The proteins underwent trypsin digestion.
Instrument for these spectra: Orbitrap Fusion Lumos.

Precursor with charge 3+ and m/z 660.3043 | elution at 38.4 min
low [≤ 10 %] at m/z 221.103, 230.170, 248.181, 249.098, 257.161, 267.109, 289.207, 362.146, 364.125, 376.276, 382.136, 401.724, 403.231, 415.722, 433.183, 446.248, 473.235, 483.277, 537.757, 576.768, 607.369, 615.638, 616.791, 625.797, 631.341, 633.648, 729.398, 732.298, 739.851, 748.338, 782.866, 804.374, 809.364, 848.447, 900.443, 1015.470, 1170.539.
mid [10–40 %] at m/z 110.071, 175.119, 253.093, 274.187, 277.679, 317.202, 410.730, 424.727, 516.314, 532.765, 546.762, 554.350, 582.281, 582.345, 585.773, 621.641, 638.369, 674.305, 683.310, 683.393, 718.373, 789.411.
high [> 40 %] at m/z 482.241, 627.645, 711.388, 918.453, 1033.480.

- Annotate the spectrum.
  parent-H3PO4+++ at 627.65, b5-H3PO4+ at 711.39, y9+ at 1033.48, b7-H3PO4++ at 482.24, y8+ at 918.45, imm(H) at 110.07, b8-H3PO4++ at 546.76, y7+ at 789.41, y2+ at 274.19, b6-H3PO4++ at 424.73, y4+ at 516.31, y10++ at 585.77, y6+ at 718.37, b11-H3PO4++ at 683.31, b4-H3PO4+ at 582.35, b1+ at 317.20, b9-H3PO4++ at 582.28, y1+ at 175.12, int(HD) at 253.09, tag ion at 230.17, b13-H3PO4++ at 804.37, y5+ at 631.34, y8-H2O+ at 900.44, b3-H3PO4+ at 483.28, y10+ at 1170.54, b12-H3PO4++ at 739.85, int(EHD) at 382.14, y9-H2O+ at 1015.47, y14-H3PO4++ at 782.87, b5+ at 809.36, b10-H3PO4++ at 625.80, int(PS[Phospho]V) at 364.13, b11++ at 732.30, y2-NH3+ at 257.16, int(EH) at 267.11, b6-H3PO4+ at 848.45, y10-H2O++ at 576.77, int(EH-H2O) at 249.10, y3+ at 403.23, a1+ at 289.21

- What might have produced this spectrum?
  1. [TMT6plex]-SPS[Phospho]VEHDEASDLEVR, 95%

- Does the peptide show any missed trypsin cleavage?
  Missed cleavages: none.

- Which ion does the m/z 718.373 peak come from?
  Peak at m/z 718.373, assigned y6+: the last 6 residues (SDLEVR), charge 1+.

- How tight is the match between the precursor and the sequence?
  The m/z calculates to 660.3034, so the error is +1.4 ppm.